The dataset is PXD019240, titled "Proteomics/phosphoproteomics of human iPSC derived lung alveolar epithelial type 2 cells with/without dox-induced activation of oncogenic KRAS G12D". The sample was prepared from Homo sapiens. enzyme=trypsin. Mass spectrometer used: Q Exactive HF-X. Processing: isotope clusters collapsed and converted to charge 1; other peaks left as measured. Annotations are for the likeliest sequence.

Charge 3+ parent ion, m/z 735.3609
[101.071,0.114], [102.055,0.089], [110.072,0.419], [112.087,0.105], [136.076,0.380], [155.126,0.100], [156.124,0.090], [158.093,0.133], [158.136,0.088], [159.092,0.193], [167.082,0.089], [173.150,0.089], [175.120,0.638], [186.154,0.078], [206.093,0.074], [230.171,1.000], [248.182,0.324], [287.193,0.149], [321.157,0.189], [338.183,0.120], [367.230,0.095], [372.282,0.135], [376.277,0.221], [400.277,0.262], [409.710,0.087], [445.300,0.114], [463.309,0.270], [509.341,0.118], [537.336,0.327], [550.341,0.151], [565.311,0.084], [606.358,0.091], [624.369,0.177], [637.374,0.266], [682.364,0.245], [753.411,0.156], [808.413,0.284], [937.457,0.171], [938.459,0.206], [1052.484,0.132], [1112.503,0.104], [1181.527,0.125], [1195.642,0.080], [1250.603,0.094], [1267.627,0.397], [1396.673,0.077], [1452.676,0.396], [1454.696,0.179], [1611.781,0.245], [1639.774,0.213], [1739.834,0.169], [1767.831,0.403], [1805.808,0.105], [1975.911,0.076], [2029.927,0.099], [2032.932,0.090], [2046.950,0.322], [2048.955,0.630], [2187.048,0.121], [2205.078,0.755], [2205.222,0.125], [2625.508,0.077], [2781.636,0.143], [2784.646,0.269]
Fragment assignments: 175.120 y1 +R; 338.183 y2 +Y; 565.311 y4 +QV; 808.413 y6 +GW; 937.457 y7 +E; 1052.484 y8 +D; 1181.527 y9 +E; 287.193 b1 +[TMT6plex]-G; 400.277 b2 +L; 537.336 b3 +H; 624.369 b4 +S; 753.411 b5 +E; 1267.627 b9; 1396.673 b10 +E; 1639.774 b12 +GW; 1767.831 b13 +Q; 158.093 y1-NH3; 321.157 y2-NH3; 606.358 b4-H2O; 1250.603 b9-NH3; 372.282 a2; 509.341 a3; 1611.781 a12; 1739.834 a13; 101.071 Imm-Q; 102.055 Imm-E; 110.072 Imm-H; 112.087 Imm-R-NH3; 136.076 Imm-Y; 159.092 Imm-W; 230.171 tag ion
Best candidate: [TMT6plex]-GLHSENREDEGWQVYR
Probability correct: 99%
Molecular formula: C92[13C]4H143N28[15N]O31
Backbone bonds with an ion: 13 of 15
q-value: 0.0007
Protein: Mitotic interactor and substrate of PLK1 (MISP, Q8IVT2)
Protein's organism: Homo sapiens
Order not shown by the fragments: N6-R7, G11-W12